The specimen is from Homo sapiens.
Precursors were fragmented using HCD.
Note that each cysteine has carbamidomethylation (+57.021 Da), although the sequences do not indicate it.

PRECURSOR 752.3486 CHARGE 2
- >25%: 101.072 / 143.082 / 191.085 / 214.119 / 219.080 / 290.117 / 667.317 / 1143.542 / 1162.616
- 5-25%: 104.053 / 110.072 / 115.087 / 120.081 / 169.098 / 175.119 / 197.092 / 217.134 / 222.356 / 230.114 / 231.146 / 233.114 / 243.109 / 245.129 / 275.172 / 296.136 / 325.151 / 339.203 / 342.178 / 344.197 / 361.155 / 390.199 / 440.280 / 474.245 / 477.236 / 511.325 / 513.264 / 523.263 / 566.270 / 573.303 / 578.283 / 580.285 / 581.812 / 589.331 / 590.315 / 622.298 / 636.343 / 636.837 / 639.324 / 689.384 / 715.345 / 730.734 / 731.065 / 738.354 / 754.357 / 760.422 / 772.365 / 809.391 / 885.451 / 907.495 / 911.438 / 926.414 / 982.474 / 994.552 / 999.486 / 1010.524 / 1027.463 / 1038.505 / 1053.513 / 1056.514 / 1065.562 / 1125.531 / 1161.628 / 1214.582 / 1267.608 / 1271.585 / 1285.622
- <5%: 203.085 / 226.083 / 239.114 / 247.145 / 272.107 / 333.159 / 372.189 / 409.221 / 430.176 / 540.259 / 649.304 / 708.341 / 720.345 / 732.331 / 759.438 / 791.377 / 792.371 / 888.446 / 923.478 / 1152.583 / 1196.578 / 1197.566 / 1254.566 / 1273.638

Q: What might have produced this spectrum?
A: SMAASGNLGHTPFVD, probability 99%

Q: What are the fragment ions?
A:
  104.053 immonium M
  110.072 immonium H
  115.087 internal AA-28
  120.081 immonium F
  143.082 internal AA
  191.085 a2
  203.085 internal MA
  217.134 internal PF-28
  219.080 b2
  230.114 internal AAS
  233.114 y2
  239.114 internal HT
  245.129 internal PF
  247.145 internal FV
  272.107 b3-18
  290.117 b3
  296.136 internal GHT
  333.159 a4
  342.178 internal GNLG
  344.197 internal PFV
  361.155 b4
  372.189 internal SGNL
  409.221 internal LGHT
  430.176 b5-18
  477.236 y4
  578.283 y5
  715.345 y6
  732.331 b8
  754.357 y7-18
  772.365 y7
  885.451 y8
  926.414 b10
  982.474 y9-17
  999.486 y9
  1027.463 b11
  1038.505 y10-18
  1056.514 y10
  1125.531 y11-18
  1143.542 y11
  1196.578 y12-18
  1197.566 y12-17
  1214.582 y12
  1254.566 b13-17
  1267.608 y13-18
  1271.585 b13
  1285.622 y13

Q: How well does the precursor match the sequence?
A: With a calculated m/z of 752.3485, the error comes to +0.2 ppm.